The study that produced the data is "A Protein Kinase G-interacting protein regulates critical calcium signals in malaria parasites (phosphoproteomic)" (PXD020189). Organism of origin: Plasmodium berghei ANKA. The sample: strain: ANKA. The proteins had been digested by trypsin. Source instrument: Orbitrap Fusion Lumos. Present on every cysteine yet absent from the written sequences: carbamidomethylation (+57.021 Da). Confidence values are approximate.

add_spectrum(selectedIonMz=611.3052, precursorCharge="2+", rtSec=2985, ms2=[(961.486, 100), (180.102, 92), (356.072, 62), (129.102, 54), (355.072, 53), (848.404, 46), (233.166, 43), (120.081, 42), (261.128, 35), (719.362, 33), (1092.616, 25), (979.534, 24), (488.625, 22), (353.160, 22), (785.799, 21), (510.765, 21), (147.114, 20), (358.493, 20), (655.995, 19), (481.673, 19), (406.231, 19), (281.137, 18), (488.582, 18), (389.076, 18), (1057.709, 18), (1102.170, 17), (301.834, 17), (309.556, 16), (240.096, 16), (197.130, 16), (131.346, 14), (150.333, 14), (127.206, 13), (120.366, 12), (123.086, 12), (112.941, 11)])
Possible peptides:
1. LM(+15.99)LEDIENTK - 0.90
PTMs: oxidation on M2 | Chemical formula: C51H88N12O20S | Calculated monoisotopic mass: 1220.5959 Da | Error: -0.0 ppm | Residues whose order the peaks leave open: L1-M2, D5-T9
Peak identities: 129.10 = y1-H2O+, 147.11 = y1+, 197.13 = b2-CH4SO+, 261.13 = b2+, 719.36 = y6+, 848.40 = y7+, 961.49 = y8+